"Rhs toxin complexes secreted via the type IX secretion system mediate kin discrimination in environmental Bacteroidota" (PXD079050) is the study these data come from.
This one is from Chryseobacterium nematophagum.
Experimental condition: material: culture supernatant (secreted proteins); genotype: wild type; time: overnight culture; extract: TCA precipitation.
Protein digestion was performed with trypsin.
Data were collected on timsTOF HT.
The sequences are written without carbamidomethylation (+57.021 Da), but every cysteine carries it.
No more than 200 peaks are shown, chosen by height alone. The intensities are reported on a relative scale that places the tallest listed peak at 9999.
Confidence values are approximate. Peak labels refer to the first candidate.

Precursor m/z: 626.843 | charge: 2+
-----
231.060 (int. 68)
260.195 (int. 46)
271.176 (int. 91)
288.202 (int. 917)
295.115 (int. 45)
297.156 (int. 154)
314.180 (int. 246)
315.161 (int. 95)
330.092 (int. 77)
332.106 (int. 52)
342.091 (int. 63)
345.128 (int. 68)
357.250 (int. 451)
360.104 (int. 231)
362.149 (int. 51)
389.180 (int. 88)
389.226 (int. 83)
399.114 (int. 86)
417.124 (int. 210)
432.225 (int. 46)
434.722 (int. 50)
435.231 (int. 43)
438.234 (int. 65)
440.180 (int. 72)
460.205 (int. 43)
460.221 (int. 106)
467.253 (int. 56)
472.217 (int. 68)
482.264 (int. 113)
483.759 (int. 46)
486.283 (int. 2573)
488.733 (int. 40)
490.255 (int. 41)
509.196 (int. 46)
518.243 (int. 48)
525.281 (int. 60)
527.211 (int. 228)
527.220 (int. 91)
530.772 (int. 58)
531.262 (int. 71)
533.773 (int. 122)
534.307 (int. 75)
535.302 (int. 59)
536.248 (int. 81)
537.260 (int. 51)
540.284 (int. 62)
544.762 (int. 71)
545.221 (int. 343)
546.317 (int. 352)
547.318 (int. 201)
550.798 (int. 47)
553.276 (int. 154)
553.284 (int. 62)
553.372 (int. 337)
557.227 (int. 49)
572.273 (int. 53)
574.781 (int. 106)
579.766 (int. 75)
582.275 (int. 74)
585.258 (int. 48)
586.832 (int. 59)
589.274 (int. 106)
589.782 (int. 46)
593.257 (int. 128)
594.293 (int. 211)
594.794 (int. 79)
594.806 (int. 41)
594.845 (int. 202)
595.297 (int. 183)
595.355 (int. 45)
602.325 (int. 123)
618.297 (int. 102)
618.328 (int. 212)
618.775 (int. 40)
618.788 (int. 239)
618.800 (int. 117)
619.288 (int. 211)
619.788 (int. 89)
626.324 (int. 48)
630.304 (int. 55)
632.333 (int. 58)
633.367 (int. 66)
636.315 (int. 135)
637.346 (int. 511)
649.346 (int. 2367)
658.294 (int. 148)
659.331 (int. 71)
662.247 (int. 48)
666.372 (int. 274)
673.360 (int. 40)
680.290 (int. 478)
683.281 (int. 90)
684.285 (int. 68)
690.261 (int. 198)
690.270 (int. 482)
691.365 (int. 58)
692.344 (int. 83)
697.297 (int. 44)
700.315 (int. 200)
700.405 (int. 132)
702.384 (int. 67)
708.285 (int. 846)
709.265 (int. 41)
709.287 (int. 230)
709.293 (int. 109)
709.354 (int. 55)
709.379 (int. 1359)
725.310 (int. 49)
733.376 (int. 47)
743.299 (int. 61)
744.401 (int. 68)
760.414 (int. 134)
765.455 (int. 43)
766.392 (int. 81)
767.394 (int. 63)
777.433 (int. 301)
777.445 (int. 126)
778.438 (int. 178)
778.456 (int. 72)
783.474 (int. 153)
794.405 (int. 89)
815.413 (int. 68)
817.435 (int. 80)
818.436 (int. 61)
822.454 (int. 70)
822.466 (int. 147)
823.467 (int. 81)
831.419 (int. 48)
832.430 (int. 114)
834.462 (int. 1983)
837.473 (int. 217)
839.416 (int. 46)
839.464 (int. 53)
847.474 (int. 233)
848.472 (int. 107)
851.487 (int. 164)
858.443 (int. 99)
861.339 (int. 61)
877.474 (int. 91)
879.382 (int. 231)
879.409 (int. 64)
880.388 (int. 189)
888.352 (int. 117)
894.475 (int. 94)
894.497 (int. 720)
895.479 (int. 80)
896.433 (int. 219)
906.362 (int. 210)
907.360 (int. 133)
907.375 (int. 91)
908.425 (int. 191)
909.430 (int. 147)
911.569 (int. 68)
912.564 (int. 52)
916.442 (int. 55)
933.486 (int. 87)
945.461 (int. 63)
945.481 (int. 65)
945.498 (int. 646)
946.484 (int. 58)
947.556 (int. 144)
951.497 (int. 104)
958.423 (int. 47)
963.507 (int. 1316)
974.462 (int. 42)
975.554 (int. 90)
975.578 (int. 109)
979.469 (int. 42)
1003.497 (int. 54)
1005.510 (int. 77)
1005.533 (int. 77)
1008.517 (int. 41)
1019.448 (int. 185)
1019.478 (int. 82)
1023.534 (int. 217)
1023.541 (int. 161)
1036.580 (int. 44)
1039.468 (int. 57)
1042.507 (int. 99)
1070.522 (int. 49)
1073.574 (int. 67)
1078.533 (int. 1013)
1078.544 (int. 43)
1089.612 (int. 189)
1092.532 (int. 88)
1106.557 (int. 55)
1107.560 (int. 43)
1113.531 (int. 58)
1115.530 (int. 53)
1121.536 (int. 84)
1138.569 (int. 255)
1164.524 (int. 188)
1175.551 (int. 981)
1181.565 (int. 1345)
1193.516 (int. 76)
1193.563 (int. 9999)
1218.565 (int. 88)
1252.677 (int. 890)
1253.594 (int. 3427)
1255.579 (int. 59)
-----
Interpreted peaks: 260.195 y2, 357.250 y3, 553.372 y5, 700.405 y6, 847.474 y7, 975.578 y8, 1089.612 y9, 553.276 b4, 700.315 b5, 896.433 b7, 783.474 y7-CH4SO, 911.569 y8-CH4SO, 389.180 b3-NH3, 536.248 b4-NH3, 636.315 b5-CH4SO, 683.281 b5-NH3, 832.430 b7-CH4SO, 879.409 b7-NH3, 488.733 b8-NH3 2+, 525.281 a4, 594.845 parent-CH4SO 2+, 618.328 parent-NH3 2+, 1252.677 parent, 684.285 b5-NH3 isotope, 848.472 y7 isotope
Match: YNKFM(+15.99)PVPIK (confidence 90%)
Modified residues: oxidation on M5 | Calculated monoisotopic mass: 1251.6686 Da | Matched intensity: 9% | Backbone bonds with an ion: 7 of 9 | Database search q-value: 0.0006 | Observed mass: 1251.671 Da